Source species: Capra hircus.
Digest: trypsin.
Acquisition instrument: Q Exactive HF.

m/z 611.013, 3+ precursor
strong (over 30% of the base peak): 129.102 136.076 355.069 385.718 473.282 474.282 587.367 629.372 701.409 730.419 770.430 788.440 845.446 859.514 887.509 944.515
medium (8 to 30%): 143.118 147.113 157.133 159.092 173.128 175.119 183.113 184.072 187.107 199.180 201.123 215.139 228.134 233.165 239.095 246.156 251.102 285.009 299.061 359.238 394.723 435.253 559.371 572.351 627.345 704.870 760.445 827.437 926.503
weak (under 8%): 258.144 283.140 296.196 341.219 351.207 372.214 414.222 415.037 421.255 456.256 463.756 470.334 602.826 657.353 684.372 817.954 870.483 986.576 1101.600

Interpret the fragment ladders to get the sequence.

The precursor's neutral mass is 1830.017 Da, given m/z 611.013 and charge 3+.

y series, read from the C-terminus, starting from water plus a proton (19.018):
y1 175.119: +156.101 = R
y2 246.156: +71.037 = A
y3 359.238: +113.082 = L/I
y4 473.282: +114.044 = N
y5 572.351: +99.069 = V
y6 629.372: +57.021 = G
y7 730.419: +101.047 = T
y8 845.446: +115.027 = D
y9 944.515: +99.069 = V
From the last y ion up to MH+: 886.51 = residues not identified by this step

b series | from N-terminus | start H+ (1.007):
b? 474.282: +473.275 = residues not identified by this step
b? 587.367: +113.085 = L/I
b? 701.409: +114.042 = N
b? 788.440: +87.031 = S
b? 887.509: +99.069 = V
b? 986.576: +99.067 = V
b? 1101.600: +115.024 = D

The steps fix (473.275 Da)LNSVVDTGVNLAR, where a mass stands for residues that they leave open. L = Leu or Ile.

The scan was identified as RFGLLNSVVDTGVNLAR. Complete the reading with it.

473.275 Da is RFGL, whose residues add up to 473.275.
The peptide's calculated mass is 1830.011 Da.

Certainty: 99%
Peak annotations:
845.446 → y8
944.515 → y9
788.440 → b7
629.372 → y6
730.419 → y7
385.718 → b7-H2O^2
770.430 → b7-H2O
887.509 → b8
474.282 → b4
473.282 → y4
587.367 → b5
701.409 → b6
859.514 → a8
175.119 → y1
572.351 → y5
394.723 → b7^2
760.445 → a7
926.503 → y9-H2O
827.437 → y8-H2O
228.134 → internal LN
187.107 → internal SV
435.253 → b8-H2O^2
246.156 → y2
559.371 → a5
359.238 → y3
986.576 → b9
1101.600 → b10
258.144 → internal TGV
341.219 → internal LLN
463.756 → y9-H2O^2
351.207 → b6^2
414.222 → y8-H2O^2
870.483 → b8-NH3
456.256 → y4-NH3